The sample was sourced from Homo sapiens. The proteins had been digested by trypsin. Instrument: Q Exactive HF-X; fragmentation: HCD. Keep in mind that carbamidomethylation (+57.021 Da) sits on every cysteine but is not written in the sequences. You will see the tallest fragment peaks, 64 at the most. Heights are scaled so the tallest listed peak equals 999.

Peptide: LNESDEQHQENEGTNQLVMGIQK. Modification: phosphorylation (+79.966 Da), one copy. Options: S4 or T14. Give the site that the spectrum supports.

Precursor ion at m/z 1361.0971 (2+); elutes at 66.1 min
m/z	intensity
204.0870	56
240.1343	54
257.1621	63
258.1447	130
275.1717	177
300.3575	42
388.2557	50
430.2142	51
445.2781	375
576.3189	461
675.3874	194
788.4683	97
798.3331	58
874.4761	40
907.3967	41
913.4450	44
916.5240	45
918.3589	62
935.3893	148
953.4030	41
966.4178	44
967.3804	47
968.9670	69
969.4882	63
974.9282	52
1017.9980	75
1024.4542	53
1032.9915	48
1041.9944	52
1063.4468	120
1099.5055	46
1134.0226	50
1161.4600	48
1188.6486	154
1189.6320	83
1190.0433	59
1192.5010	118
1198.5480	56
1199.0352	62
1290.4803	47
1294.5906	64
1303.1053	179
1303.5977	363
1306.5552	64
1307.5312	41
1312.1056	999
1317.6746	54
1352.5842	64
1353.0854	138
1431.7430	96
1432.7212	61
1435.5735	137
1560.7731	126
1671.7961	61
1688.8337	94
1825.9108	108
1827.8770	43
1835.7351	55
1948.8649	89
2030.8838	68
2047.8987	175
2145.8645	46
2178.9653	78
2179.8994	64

Placement on S4 fits y11 at 1188.6486, y14 at 1560.7731 and y16 at 1825.9108; placement on T14 does not. With the modification at S4, the peptide reads LNES[Phospho]DEQHQENEGTNQLVMGIQK.

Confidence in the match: 99%
Fragment assignments:
p-H3PO4²⁺: 1312.11
y5: 576.32
y4: 445.28
y6: 675.39
y2: 275.17
b18-H3PO4: 2047.90
y11: 1188.65
b8-H3PO4: 935.39
p-NH3²⁺ iso1: 1353.09
b12-H3PO4: 1435.57
y2-NH3: 258.14
y14: 1560.77
b9-H3PO4: 1063.45
b10-H3PO4: 1192.50
y16: 1825.91
y7: 788.47
y13: 1431.74
y15: 1688.83
b17-H3PO4: 1948.86
b19-H3PO4: 2178.97
y17-NH3²⁺: 968.97
p-NH3²⁺: 1352.58
b11-H3PO4: 1306.56
y2-H2O: 257.16
b16-H3PO4²⁺: 918.36
y15-NH3: 1671.80
b7-H3PO4: 798.33
y21-H3PO4²⁺: 1198.55
b16-H3PO4: 1835.74
y12: 1317.67
b18-H3PO4²⁺: 1024.45
b17-H3PO4²⁺: 974.93
y18²⁺: 1041.99
MGIQ internal: 430.21
y3: 388.26
y20-H3PO4²⁺: 1134.02
y18-H2O²⁺: 1032.99
b16²⁺: 967.38
b10: 1290.48
y19²⁺: 1099.51
b18: 2145.86
y8: 916.52
y16²⁺: 913.45